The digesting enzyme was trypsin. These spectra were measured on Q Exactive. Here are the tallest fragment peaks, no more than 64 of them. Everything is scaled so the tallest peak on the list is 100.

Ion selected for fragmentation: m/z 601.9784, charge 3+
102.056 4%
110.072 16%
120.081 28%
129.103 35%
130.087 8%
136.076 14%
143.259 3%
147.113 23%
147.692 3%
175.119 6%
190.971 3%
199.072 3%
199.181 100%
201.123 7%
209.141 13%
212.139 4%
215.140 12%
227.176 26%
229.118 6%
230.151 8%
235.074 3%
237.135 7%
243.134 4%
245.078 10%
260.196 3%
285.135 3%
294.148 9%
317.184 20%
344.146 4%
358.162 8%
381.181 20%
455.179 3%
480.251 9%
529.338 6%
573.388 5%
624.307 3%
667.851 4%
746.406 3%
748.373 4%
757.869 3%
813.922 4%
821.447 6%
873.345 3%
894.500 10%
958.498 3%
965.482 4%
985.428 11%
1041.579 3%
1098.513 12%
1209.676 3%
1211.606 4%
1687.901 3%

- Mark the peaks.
  y1 = 147.113, y2 = 294.148, y3 = 381.181, y4 = 480.251, y7 = 821.447, y8 = 958.498, b2 = 227.176, b9 = 1098.513, b10 = 1211.606, y1-H2O = 129.103, y1-NH3 = 130.087, y2-CH4SO = 230.151, y3-CH4SO = 317.184, y5-CH4SO = 529.338, y9-CH4SO = 1041.579, b8-H2O = 965.482, a2 = 199.181, internal-DL-CO = 201.123, internal-LE-CO = 215.140, internal-DL = 229.118, internal-SM[Oxidation] = 235.074, internal-LE = 243.134, internal-ED = 245.078, internal-FH = 285.135, internal-DLD = 344.146, internal-LED = 358.162, imm E = 102.056, imm H = 110.072, imm F = 120.081

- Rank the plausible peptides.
  ILEDLDFHDIIVSM[Oxidation]K
Posterior probability: 99%

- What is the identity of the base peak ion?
  That peak, m/z 199.181, is a2: the first 2 residues (IL), charge 1+, minus CO.